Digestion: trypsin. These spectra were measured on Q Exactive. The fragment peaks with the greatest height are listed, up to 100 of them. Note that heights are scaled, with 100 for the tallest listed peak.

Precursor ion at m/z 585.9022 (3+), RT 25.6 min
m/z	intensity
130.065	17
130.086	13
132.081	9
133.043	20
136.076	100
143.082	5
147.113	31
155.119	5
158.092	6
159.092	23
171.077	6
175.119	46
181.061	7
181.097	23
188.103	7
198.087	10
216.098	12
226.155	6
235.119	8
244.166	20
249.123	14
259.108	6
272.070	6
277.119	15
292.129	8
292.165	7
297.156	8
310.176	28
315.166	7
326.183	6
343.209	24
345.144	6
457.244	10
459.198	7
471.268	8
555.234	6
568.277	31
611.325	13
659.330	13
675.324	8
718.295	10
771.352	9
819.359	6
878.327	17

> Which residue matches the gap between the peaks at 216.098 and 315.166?
A residue mass of 99.068, that of valine (V), matches the observed gap of 99.068.

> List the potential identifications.
NTVM[Oxidation]EC[Carbamidomethyl]DAC[Carbamidomethyl]GMQPAR [95%]

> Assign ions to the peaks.
C(cam) immonium	133.043
y1-NH3	158.092
y1	175.119
a2	188.103
b2-H2O	198.087
b2	216.098
b3-H2O	297.156
b3	315.166
y3-NH3	326.183
y3	343.209
y4	471.268
y6	659.330
y7	819.359

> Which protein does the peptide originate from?
Cartilage oligomeric matrix protein (COMP, F6U3D3), residues 69 to 83.